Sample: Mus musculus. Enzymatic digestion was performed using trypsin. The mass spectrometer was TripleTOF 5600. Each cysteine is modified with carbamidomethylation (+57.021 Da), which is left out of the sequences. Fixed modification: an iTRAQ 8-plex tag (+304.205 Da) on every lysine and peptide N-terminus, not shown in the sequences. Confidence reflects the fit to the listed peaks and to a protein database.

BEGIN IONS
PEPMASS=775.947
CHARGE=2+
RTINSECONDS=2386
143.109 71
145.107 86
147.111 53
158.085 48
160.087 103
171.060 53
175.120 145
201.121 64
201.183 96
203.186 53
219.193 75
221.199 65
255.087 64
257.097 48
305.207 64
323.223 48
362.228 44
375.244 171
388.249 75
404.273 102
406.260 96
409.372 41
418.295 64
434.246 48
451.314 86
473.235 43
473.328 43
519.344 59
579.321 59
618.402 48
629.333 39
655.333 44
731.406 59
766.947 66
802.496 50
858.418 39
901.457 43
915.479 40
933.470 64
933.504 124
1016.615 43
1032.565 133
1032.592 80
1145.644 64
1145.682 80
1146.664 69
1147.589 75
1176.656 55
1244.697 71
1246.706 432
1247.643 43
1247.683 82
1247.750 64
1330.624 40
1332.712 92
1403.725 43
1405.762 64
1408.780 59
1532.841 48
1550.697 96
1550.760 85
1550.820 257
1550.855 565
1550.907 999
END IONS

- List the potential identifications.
  TIVTTLQDSIR
Confidence in the match: 90%

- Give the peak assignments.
  175.12 = y1, 406.26 = b1, 473.24 = y4-NH3, 519.34 = b2, 618.40 = b3, 731.41 = y6, 766.95 = prec-H2O^2, 802.50 = b5-H2O, 915.48 = y8-H2O, 933.50 = y8, 1032.57 = y9, 1145.64 = y10, 1176.66 = b8, 1246.71 = b9-NH3, 1550.91 = prec

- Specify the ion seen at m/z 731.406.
  Peak at m/z 731.406, assigned y6: the last 6 residues (LQDSIR), charge 1+.

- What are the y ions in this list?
  y1, y6, y8, y9 and y10.